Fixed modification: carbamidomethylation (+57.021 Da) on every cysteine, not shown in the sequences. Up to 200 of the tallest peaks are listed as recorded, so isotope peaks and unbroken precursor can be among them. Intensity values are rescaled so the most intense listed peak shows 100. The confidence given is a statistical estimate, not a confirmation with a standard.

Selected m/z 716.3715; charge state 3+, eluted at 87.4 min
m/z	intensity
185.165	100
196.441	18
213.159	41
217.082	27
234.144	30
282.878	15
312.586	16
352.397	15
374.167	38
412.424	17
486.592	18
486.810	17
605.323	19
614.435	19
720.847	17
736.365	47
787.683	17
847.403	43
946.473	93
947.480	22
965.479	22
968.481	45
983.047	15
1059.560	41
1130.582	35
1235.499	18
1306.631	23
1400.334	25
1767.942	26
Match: VISELNGKDINEVMNSGLSK, probability 90%
Mods: none; Calculated monoisotopic mass: 2146.0940 Da; Matched intensity: 46%; Bonds covered: 5 of 19; Protein's organism: Sparus aurata; Measured neutral mass: 2146.093 Da; Residues the ladder does not order: V1-I2, S3-K8, D9-V13, N15-L18, S19-K20
Peaks accounted for:
a_2: 185.165
b_2: 213.159
int SE: 217.082
y_2: 234.144
y_6: 605.323
y_7: 736.365
y_9-18: 946.473
y_9-18 isotope: 947.480
y_12: 1306.631

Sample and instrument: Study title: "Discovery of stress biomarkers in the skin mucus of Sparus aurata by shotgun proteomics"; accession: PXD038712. This sample is of Sparus aurata origin. Sample details: material: skin mucus; treatment: hypoxia. The sample was digested using trypsin. The data come from Q Exactive.